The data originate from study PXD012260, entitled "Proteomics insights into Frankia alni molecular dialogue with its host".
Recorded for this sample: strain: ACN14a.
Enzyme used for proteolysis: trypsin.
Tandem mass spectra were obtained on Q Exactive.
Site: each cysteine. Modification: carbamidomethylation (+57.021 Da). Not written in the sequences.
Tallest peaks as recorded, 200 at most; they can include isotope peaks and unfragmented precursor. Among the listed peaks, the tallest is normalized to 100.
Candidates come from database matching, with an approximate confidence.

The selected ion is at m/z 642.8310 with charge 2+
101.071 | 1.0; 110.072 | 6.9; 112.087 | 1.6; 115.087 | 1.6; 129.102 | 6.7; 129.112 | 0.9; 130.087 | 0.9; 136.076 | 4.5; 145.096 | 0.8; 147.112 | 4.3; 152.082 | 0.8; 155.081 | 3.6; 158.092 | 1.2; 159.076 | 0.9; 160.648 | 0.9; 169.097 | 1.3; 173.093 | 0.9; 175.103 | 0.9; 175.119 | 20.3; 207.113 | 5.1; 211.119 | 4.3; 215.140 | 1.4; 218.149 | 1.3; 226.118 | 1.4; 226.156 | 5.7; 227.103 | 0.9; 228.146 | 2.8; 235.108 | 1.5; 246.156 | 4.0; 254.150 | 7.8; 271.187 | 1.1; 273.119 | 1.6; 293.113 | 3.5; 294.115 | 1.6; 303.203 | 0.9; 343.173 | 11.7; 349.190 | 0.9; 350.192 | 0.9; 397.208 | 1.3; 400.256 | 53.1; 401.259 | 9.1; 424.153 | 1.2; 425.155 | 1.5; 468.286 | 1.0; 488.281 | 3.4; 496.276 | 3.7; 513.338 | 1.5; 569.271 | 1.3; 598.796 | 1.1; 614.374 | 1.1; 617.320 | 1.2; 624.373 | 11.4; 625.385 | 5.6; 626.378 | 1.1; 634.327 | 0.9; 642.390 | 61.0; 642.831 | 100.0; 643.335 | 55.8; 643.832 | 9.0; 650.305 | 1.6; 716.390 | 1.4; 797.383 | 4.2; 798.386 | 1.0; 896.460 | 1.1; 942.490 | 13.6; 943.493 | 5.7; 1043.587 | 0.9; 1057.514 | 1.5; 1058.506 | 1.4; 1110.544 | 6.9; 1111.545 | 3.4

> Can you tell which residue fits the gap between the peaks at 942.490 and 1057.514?
Difference 115.024, in line with aspartate (D) (residue mass 115.027).

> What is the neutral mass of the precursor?
With 1.00728 as the proton mass, (m/z − 1.00728) × 2 = 1283.647 Da.

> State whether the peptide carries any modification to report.
None to report.

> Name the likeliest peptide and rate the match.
{"ARDPEVEVVDR": "99%"}

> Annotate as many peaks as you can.
imm R-NH3 112.087, imm R 129.112, y1-NH3 158.092, y1 175.119, b2-NH3 211.119, b2 228.146, y2-NH3 273.119, b3 343.173, y4 488.281, b5 569.271, y10-NH3^2+ 598.796, y5 617.320, parent-NH3^2+ 634.327, parent^2+ 642.831, parent^2+ isotope 643.335, parent^2+ 2nd isotope 643.832, y6 716.390, b7 797.383, b7 isotope 798.386, b8 896.460, y8 942.490, y8 isotope 943.493, y9 1057.514, b10 1110.544, b10 isotope 1111.545

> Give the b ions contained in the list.
b2, b3, b5, b7, b8 and b10.

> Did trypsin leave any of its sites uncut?
Cleavage was missed after R2, for a total of 1.

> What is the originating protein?
DNA-directed DNA polymerase (FRAAL1999, Q0RP85), residues 53 to 63.

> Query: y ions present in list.
y1, y4, y5, y6, y8 and y9.